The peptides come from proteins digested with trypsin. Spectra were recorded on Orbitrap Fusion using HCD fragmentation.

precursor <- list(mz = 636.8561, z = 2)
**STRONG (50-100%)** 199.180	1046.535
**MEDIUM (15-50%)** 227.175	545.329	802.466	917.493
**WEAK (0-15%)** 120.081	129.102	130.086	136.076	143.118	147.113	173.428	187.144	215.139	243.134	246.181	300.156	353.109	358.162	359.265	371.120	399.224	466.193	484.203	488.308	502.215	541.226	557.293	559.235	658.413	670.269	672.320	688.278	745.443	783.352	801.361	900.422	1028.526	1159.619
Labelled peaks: 147.113 = y1 +K | 246.181 = y2 +V | 359.265 = y3 +L | 488.308 = y4 +E | 545.329 = y5 +G | 658.413 = y6 +L | 745.443 = y7 +S | 802.466 = y8 +G | 917.493 = y9 +D | 1046.535 = y10 +E | 1159.619 = y11 +I | 227.175 = b2 +LI | 129.102 = y1-H2O | 130.086 = y1-NH3 | 1028.526 = y10-H2O | 199.180 = a2 | 215.139 = int IE-CO | 243.134 = int IE | 300.156 = int LGE | 358.162 = int IED | 399.224 = int GELV
Putative peptide: LIEDGSLGELVK
Estimated confidence: high
Chemical formula: C56H97N13O20
Monoisotopic mass: 1271.6973 Da
Share of listed intensity explained: 83%
Bonds covered: 11 of 11
Observed mass: 1271.698 Da